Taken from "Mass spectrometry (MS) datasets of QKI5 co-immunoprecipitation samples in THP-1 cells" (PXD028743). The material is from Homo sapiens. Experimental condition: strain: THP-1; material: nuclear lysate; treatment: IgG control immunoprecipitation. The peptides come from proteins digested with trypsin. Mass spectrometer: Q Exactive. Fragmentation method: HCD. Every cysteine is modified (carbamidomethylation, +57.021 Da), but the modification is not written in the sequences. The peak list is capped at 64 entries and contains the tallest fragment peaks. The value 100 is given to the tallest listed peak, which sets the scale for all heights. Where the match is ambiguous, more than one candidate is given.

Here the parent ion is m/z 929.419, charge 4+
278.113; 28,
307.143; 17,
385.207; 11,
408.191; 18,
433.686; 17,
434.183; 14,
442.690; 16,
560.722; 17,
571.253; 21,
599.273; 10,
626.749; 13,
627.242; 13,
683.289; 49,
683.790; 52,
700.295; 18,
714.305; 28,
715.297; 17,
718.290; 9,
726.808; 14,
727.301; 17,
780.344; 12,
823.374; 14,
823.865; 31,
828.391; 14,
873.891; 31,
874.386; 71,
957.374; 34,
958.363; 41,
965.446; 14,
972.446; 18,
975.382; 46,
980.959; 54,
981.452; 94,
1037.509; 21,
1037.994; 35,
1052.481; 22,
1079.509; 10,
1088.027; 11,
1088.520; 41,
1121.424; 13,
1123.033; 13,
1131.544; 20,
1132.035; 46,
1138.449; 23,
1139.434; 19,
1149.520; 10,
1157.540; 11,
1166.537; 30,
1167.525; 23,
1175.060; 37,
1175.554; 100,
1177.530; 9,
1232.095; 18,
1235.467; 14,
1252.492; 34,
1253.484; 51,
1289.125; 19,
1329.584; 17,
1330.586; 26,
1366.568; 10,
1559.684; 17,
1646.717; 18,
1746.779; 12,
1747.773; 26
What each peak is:
m/z 307.14: y2 +CK
m/z 408.19: y3 +T
m/z 571.25: y4 +Y
m/z 700.30: y5 +E
m/z 828.39: y6 +K
m/z 965.45: y7 +H
m/z 1052.48: y8 +S
m/z 1166.54: y9 +N
m/z 1329.58: y10 +Y
m/z 1559.68: y12 +TQ(deam)
m/z 780.34: y12++
m/z 1646.72: y13 +S
m/z 823.87: y13++
m/z 1747.77: y14 +T
m/z 874.39: y14++
m/z 981.45: y16++ +TL
m/z 1037.99: y17++ +L
m/z 1088.52: y18++ +T
m/z 1132.04: y19++ +S
m/z 1175.55: y20++ +S
m/z 1232.10: y21++ +L
m/z 1289.13: y22++ +N
m/z 599.27: b6
m/z 714.31: b7 +D
m/z 975.38: b9 +CT
m/z 1138.45: b10 +Y
m/z 1252.49: b11 +N
m/z 1149.52: y9-NH3
m/z 972.45: y16-H2O++
m/z 1079.51: y18-H2O++
m/z 1123.03: y19-H2O++
m/z 957.37: b9-H2O
m/z 958.36: b9-NH3
m/z 1121.42: b10-NH3
m/z 1235.47: b11-NH3
m/z 278.11: internal YN
m/z 1330.59: y10 M+1
Peptide candidates:
1. TPQNSADCTYNLSSTLTLTSTQ(deam)YNSHKEYTCK (0.50)
2. TPQNSADCTYNLSSTLTLTSTQYN(deam)SHKEYTCK (0.45)
Same sequence; the site is what is uncertain.